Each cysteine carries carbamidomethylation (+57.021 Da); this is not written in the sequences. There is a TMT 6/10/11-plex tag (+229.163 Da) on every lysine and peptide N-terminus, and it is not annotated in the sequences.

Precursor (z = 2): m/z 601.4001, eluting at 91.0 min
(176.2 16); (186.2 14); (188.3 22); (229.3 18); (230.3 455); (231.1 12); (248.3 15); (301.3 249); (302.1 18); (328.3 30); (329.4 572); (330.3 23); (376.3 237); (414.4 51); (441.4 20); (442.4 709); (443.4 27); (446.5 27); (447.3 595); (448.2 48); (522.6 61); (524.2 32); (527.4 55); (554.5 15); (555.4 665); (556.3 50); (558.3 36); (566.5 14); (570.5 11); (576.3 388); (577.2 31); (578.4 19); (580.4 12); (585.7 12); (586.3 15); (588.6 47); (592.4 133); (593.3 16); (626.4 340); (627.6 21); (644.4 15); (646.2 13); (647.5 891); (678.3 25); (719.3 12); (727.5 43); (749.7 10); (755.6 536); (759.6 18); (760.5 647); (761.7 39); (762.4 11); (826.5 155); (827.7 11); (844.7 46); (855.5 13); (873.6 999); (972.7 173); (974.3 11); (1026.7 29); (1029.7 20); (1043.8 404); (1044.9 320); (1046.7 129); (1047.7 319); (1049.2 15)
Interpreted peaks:
mz,ion
376.3,y1 +K
447.3,y2 +A
576.3,y3 +E
647.5,y4 +A
760.5,y5 +L
873.6,y6 +L
329.4,b1 +V
442.4,b2 +L
555.4,b3 +L
626.4,b4 +A
755.6,b5 +E
826.5,b6 +A
558.3,y3-18
301.3,a1
414.4,a2
527.4,a3
727.5,a5
592.4,prec-18(2+)
443.4,b2 M+1
448.2,y2 M+1
556.3,b3 M+1
577.2,y3 M+1
627.6,b4 M+1
761.7,y5 M+1
827.7,b6 M+1
Peptide candidates:
#1 VLLAEAK | 99%
Modifications: only the fixed ones
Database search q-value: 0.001
From protein: NAD(P) transhydrogenase, mitochondrial (PAPYR_8461, B0F474)
Cleavage: one end was not made by the enzyme

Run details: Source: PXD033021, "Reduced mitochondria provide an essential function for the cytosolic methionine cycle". In terms of species, the sample is from Paratrimastix pyriformis. Conditions of this sample: material: cells; tmt channels: differential centrifugation subcellular fractions (LOPIT). Protein cleavage by trypsin. Instrument: Orbitrap Fusion (fragmentation by CID). Fragment m/z values are accurate only to about 0.5.